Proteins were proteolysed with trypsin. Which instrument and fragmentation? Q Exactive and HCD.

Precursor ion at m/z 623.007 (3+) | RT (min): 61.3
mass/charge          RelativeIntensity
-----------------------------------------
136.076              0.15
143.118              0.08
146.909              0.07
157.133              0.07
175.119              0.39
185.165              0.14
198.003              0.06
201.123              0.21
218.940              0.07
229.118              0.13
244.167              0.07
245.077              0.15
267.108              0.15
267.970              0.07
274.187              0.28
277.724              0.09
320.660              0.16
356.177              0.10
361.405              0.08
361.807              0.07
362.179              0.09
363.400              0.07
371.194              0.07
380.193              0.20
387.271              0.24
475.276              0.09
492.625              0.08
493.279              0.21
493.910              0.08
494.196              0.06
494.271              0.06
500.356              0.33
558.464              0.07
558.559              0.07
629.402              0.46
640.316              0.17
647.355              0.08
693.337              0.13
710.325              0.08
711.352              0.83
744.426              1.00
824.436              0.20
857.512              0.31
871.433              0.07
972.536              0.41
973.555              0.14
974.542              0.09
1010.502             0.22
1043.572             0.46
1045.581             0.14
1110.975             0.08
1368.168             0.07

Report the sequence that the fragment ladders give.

Precursor neutral mass is 1865.999 Da (m/z 623.007, charge state 3+).

y ladder, read from the C-terminal end, beginning with water plus a proton (19.018):
y1 175.119: +156.101 = R
y2 274.187: +99.068 = V
y3 387.271: +113.084 = L/I
y4 500.356: +113.085 = L/I
y5 629.402: +129.046 = E
y6 744.426: +115.024 = D
y7 857.512: +113.086 = L/I
y8 972.536: +115.024 = D
y9 1043.572: +71.036 = A
From the end of the y ladder to the whole peptide (MH+): 823.43 = a stretch of undetermined residues

b ions in order from the N-terminus, measured from a proton (1.007):
b2 267.108: +266.101 = a gap that may be E + H (this step gives no order)
b3 380.193: +113.085 = L/I
b4 493.279: +113.086 = L/I
b5 640.316: +147.037 = M(+15.99)
b6 711.352: +71.036 = A
b7 824.436: +113.084 = L/I
b ion 1010.502: +186.066 = a gap that may be W, or A + D, or E + G (this step gives no order)

Combined: [266.101]LLM(+15.99)ALADLDELLVR. These steps give only the mass of each gap. Leu and Ile weigh the same, so both are written L.

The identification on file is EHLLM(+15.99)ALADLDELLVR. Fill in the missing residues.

Gap 266.101 -> EH (266.102)
Peptide mass: 1865.992 Da (calculated).

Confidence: 99%
Fragment ions:
| m/z | ion |
|---|---|
| 744.43 | y6 |
| 711.35 | b6 |
| 1043.57 | y9 |
| 629.40 | y5 |
| 972.54 | y8 |
| 175.12 | y1 |
| 500.36 | y4 |
| 857.51 | y7 |
| 274.19 | y2 |
| 387.27 | y3 |
| 1010.50 | b9 |
| 201.12 | DL-CO internal |
| 493.28 | b4 |
| 380.19 | b3 |
| 824.44 | b7 |
| 640.32 | b5 |
| 320.66 | b5^2 |
| 267.11 | b2 |
| 245.08 | DE internal |
| 229.12 | DL internal |
| 693.34 | b6-H2O |
| 356.18 | b6^2 |
| 362.18 | b3-H2O |
| 647.36 | b6-CH4SO |
| 371.19 | ALAD internal |